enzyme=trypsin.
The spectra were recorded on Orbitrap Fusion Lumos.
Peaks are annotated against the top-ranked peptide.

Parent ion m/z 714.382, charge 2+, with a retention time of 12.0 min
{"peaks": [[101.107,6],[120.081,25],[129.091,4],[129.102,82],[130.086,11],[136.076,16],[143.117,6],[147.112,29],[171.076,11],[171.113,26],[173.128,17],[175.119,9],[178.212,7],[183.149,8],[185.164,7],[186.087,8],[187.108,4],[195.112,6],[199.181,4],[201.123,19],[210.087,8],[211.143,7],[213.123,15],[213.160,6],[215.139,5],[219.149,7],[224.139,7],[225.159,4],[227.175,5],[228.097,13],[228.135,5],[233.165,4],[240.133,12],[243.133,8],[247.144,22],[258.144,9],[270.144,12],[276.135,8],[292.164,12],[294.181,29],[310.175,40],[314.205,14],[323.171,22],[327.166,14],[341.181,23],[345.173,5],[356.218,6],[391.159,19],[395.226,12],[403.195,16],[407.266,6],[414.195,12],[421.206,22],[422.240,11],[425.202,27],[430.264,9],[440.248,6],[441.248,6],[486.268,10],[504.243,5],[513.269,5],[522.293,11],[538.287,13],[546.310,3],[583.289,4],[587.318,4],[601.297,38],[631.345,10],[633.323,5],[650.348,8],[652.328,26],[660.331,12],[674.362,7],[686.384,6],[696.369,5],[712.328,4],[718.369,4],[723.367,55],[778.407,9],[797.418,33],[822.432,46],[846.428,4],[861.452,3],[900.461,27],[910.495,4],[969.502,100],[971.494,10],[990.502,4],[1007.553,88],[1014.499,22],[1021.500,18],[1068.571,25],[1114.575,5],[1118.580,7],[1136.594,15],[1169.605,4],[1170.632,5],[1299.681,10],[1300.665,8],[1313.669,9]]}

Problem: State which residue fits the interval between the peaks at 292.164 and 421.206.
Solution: Gap of 129.042 observed, consistent with residue mass 129.043 for glutamate (E).

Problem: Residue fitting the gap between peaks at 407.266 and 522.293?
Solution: Gap: 115.027 | Match: aspartate (D) | Residue mass: 115.027

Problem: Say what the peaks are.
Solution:
y1	147.112
y2	294.181
y3	407.266
y4	522.293
y5	650.348
y6	797.418
y7	910.495
y8	1007.553
y9	1136.594
b2	292.164
b3	421.206
b5	631.345
b6	778.407
b8	1021.500
y1-H2O	129.102
y1-NH3	130.086
y5-NH3	633.323
y9-H2O	1118.580
b3-H2O	403.195
a1	101.107
int FQD	391.159
int PIFQ	486.268
int IFQD	504.243
int PIFQD	601.297
imm F	120.081
imm Y	136.076

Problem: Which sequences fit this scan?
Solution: {"KYEPIFQDIFK": 0.99}
Another precursor seems to contribute: LGSTVFVANLDYK/2 at m/z 713.88, with b2 171.113, b3 258.144, y2 310.175, y3 425.202, y4 538.287, y5 652.328, y6 723.367, y7 822.432, y8 969.502, y9 1068.571, y12 1313.669